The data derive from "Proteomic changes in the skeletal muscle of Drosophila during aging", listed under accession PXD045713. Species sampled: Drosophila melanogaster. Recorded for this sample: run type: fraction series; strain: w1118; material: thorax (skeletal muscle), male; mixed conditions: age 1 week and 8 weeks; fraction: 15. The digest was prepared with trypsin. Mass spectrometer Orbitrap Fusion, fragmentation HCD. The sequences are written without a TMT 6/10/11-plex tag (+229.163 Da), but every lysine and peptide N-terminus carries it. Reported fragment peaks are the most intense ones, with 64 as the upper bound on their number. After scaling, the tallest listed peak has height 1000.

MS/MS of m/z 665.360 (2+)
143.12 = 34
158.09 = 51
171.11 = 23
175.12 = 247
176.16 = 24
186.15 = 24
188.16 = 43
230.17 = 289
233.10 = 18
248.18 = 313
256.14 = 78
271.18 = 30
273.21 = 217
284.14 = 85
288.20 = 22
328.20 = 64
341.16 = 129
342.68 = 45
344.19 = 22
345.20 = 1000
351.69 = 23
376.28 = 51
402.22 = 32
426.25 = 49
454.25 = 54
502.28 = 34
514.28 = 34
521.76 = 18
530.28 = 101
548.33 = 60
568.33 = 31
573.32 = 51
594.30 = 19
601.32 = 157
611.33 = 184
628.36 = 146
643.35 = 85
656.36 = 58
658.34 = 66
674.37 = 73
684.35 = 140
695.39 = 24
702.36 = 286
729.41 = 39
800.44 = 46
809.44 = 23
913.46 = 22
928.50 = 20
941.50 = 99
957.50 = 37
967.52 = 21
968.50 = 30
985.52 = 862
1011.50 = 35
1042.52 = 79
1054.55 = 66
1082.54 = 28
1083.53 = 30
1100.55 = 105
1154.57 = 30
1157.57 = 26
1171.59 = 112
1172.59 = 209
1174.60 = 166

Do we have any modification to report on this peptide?
No modifications to list.

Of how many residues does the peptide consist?
Length: 10 residues.

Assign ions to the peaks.
y1: 175.12
y2: 288.20
y5: 628.36
y6: 729.41
y7: 800.44
y8: 928.50
y9: 985.52
b1: 345.20
b2: 402.22
b3: 530.28
b4: 601.32
b5: 702.36
b8: 1042.52
y1-NH3: 158.09
y2-NH3: 271.18
y3-NH3: 328.20
y4-NH3: 514.28
y5-NH3: 611.33
y9-H2O: 967.52
y9-NH3: 968.50
b5-H2O: 684.35
a3: 502.28
a4: 573.32
a5: 674.37
p-H2O++: 656.36
internal GI-CO: 143.12
internal GI: 171.11
internal PW-CO: 256.14
internal PW: 284.14
internal PWG: 341.16
internal PWGI: 454.25
intact tag: 230.17

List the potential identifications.
DGQATPWGIR (prob. 99%)

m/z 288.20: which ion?
m/z 288.20: y2, the last 2 residues (IR), charge 1+.